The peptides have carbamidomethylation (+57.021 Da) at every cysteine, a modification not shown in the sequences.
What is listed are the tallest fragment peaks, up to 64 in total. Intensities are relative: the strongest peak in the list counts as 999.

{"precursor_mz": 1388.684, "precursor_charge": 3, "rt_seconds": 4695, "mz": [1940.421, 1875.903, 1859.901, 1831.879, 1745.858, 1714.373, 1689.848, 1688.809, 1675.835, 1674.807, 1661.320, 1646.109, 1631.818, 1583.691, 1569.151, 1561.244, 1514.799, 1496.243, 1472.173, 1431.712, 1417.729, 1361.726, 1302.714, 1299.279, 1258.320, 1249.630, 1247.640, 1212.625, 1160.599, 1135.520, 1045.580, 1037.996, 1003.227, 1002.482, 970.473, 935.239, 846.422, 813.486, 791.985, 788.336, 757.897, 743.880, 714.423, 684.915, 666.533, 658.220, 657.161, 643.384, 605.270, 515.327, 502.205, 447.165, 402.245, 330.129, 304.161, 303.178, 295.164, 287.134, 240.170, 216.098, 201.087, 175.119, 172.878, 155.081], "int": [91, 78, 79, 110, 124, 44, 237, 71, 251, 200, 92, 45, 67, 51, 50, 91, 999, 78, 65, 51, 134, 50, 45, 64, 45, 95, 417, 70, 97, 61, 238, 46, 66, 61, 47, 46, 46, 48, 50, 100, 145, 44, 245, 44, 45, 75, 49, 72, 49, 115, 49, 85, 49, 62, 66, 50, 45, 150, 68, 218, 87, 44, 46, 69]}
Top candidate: SQACGGNLGSIEELRGAIYLAEEACPGISDTMVAQLVQR (confidence 99%)
Bonds covered: 20 of 38 | Source protein: Serine/threonine-protein kinase 24 (STK24, Q9Y6E0) | Species: Homo sapiens | Neutral mass: 4163.030 Da
Marked peaks: y1 at 175.119, y2 at 303.178, y3 at 402.245, y4 at 515.327, y5 at 643.384, y6 at 714.423, y7 at 813.486, y9 at 1045.580, y10 at 1160.599, y11 at 1247.640, y13 at 1417.729, y14 at 1514.799, y14^2 at 757.897, y15 at 1674.807, y16 at 1745.858, y18^2 at 1002.482, y19^2 at 1037.996, b2 at 216.098, b3 at 287.134, b4 at 447.165, b8 at 788.336, b7-17 at 658.220, int. PG at 155.081, int. AE at 201.087, int. AEE at 330.129

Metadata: Taxon: Homo sapiens. Digestion enzyme: trypsin. Fragmented using HCD.